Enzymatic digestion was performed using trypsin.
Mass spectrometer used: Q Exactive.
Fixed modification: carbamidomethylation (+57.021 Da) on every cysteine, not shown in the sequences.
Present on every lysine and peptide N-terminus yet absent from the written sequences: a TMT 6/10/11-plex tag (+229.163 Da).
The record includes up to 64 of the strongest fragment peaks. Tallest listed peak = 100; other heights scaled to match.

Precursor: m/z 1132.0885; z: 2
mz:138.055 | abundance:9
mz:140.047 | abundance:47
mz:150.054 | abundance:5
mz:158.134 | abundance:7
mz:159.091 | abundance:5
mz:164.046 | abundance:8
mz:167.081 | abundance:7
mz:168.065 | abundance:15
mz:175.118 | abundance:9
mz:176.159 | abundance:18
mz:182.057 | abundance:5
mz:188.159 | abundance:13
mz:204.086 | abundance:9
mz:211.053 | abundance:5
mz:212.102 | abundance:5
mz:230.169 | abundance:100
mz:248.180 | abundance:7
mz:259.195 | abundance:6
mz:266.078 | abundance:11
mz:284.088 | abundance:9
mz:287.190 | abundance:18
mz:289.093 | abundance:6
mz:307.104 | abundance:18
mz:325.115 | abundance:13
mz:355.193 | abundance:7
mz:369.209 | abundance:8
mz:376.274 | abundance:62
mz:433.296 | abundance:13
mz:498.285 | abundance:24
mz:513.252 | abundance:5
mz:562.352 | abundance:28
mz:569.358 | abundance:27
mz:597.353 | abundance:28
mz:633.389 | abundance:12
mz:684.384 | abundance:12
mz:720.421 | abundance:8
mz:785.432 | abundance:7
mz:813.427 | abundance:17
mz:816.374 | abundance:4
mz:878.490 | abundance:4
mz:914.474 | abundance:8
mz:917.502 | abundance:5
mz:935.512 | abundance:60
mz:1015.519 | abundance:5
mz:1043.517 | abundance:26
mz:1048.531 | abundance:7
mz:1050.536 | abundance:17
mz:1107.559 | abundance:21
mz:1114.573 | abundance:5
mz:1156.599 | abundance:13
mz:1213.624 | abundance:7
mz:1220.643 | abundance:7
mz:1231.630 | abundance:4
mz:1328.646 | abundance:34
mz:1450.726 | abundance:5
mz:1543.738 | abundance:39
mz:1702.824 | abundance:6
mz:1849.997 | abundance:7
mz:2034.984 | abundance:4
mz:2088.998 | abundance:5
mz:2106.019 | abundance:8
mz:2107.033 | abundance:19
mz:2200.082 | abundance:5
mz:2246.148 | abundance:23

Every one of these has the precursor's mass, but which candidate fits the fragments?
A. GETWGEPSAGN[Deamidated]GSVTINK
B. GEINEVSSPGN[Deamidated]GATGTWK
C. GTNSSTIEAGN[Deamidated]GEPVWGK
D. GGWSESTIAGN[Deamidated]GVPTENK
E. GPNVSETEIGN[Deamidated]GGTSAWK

Answer: E

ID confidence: 99%
What each peak is: W immonium (159.091), internal PN (212.102), whole tag (230.169), a1 (259.195), b1 (287.190), y1 (376.274), b3 (498.285), y2 (562.352), a4 (569.358), b4 (597.353), y3 (633.389), b5 (684.384), y4 (720.421), a6 (785.432), b6 (813.427), y6 (878.490), b7 (914.474), y7-H2O (917.502), y7 (935.512), a8 (1015.519), b8 (1043.517), y8 (1050.536), y9 (1107.559), b9 (1156.599), b10 (1213.624), y10 (1220.643), b11 (1328.646), y12 (1450.726), b14 (1543.738)